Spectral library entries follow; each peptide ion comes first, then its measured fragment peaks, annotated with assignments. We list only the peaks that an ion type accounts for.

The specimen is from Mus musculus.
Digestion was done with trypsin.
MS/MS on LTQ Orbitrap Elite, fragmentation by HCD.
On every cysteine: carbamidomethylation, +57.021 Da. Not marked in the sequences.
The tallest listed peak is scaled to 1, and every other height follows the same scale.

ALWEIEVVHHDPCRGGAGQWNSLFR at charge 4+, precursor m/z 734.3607
120.081 / 0.05 (imm. F)
157.134 / 0.58 (a2)
159.092 / 0.88 (imm. W)
175.119 / 0.10 (y1)
185.128 / 0.18 (b2)
201.123 / 0.04 (internal SL)
215.139 / 0.09 (internal EI-28)
243.134 / 0.09 (internal EI)
253.094 / 0.06 (internal HD)
288.134 / 0.07 (internal WE-28)
300.171 / 0.04 (internal LW)
316.129 / 0.26 (internal WE)
342.201 / 0.05 (internal IEV)
371.208 / 0.07 (b3)
372.176 / 0.05 (internal EIE)
390.152 / 0.05 (internal HHD)
429.212 / 0.05 (internal LWE)
471.244 / 0.04 (internal EIEV)
500.250 / 0.05 (b4)
522.304 / 0.07 (y4)
619.956 / 0.05 (y16^3)
620.288 / 0.07 (y16^3 M+1)
636.347 / 0.08 (y5)
665.641 / 0.11 (y17^3)
698.665 / 0.05 (y18^3)
731.688 / 0.06 (y19^3)
732.022 / 0.08 (y19^3 M+1)
774.705 / 0.09 (y20^3)
794.876 / 0.05 (y14-17^2)
803.388 / 1.00 (y14^2)
812.399 / 0.24 (y21^3)
822.422 / 0.05 (y6)
855.410 / 0.23 (y22^3)
860.901 / 0.13 (y15^2)
917.442 / 0.19 (y23^3)
929.430 / 0.26 (y16^2)
997.962 / 0.22 (y17^2)
1047.495 / 0.15 (y18^2)
1097.029 / 0.06 (y19^2)
1161.548 / 0.07 (y20^2)
How sure: secure, 99%

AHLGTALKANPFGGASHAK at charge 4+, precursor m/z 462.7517
120.081 / 0.38 (imm. F)
129.102 / 0.38 (y1-18)
181.108 / 0.07 (a2)
209.103 / 0.69 (b2)
322.187 / 0.24 (b3)
355.207 / 0.15 (y3)
423.250 / 0.07 (b9-18^2)
432.258 / 0.07 (b9^2)
442.241 / 0.18 (y4)
480.766 / 0.32 (b10-17^2)
489.279 / 0.72 (b10^2)
513.281 / 0.06 (y5)
537.807 / 0.08 (b11^2)
551.292 / 0.16 (b6)
570.295 / 0.15 (y6)
609.310 / 0.08 (y7-18)
627.320 / 1.00 (y7)
664.377 / 0.25 (b7)
How sure: secure, 99%